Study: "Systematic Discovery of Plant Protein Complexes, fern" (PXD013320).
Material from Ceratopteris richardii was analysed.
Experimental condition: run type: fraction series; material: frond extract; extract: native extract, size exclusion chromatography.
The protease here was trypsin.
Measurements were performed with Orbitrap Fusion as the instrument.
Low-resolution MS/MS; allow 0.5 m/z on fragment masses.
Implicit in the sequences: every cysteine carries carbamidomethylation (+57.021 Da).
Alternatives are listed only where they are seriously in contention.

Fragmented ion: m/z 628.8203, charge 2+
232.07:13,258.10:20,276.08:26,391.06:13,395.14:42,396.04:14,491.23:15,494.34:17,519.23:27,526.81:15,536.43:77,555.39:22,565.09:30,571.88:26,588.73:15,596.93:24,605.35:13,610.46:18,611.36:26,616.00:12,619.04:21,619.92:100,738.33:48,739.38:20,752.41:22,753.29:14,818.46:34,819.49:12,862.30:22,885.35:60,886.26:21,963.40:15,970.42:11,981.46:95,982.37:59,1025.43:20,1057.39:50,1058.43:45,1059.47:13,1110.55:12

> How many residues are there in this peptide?
10 residues long.

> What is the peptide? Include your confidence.
#1 FGAYWIKDEK (confidence 0.99)

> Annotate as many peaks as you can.
y3 = 391.06 | y4 = 519.23 | y6 = 818.46 | y7 = 981.46 | y8++ = 526.81 | y9++ = 555.39 | b6 = 738.33 | b9 = 1110.55 | b8-H2O = 963.40 | b3-H2O or y2-H2O = 258.10 | y2 or b3 = 276.08 | y7++ or b8++ = 491.23 | precursor-H2O++ = 619.92 | b6 iso1 = 739.38 | y6 iso1 = 819.49 | y7 iso1 = 982.37

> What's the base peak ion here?
The peak at m/z 619.92 is the ion precursor-H2O++, which here means the whole peptide after loss of water.

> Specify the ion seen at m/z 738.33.
m/z 738.33 = b6; the first 6 residues (FGAYWI), charge 1+.

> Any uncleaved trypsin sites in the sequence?
1, located after K7.